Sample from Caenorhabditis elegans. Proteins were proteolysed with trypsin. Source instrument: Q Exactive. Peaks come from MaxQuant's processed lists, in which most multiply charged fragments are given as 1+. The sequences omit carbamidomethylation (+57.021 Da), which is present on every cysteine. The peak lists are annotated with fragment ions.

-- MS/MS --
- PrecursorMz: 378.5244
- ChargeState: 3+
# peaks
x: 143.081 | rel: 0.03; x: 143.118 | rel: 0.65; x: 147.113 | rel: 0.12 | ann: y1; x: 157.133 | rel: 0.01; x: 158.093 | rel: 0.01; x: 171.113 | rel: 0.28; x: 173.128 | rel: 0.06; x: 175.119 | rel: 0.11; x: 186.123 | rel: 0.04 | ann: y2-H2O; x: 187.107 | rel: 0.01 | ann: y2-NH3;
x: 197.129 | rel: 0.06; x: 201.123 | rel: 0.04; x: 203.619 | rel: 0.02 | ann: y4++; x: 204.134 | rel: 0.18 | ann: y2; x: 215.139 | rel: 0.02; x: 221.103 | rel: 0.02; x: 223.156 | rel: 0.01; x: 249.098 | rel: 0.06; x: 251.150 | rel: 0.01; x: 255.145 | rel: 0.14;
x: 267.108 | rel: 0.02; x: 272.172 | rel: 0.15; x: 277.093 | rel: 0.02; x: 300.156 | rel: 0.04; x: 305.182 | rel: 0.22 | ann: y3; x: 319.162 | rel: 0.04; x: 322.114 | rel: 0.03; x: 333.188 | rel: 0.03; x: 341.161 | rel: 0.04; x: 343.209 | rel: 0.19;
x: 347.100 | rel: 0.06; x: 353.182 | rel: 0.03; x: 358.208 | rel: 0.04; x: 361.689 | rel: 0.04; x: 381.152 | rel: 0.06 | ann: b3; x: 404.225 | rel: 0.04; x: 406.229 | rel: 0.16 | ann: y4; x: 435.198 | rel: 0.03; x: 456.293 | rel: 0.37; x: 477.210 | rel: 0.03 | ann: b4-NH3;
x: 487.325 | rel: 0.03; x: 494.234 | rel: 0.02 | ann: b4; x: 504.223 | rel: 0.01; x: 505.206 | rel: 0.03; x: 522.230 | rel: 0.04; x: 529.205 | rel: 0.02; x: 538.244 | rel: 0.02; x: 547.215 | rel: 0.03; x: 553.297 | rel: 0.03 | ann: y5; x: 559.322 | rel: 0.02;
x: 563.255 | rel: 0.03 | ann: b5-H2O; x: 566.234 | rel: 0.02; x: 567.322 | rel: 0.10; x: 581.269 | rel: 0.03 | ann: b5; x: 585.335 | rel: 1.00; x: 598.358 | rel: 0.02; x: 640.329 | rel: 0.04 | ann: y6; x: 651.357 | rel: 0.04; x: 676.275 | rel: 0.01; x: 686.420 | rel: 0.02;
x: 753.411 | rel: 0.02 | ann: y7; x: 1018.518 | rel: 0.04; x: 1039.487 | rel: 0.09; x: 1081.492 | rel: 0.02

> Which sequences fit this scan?
1) NEHISFTTGK (prob. 0.99)

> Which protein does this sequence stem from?
Protein mago nashi homolog (mag-1, P49029), residues 100 to 109.

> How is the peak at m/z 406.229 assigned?
At m/z 406.229: y4, corresponding to the last 4 residues (TTGK), charge 1+.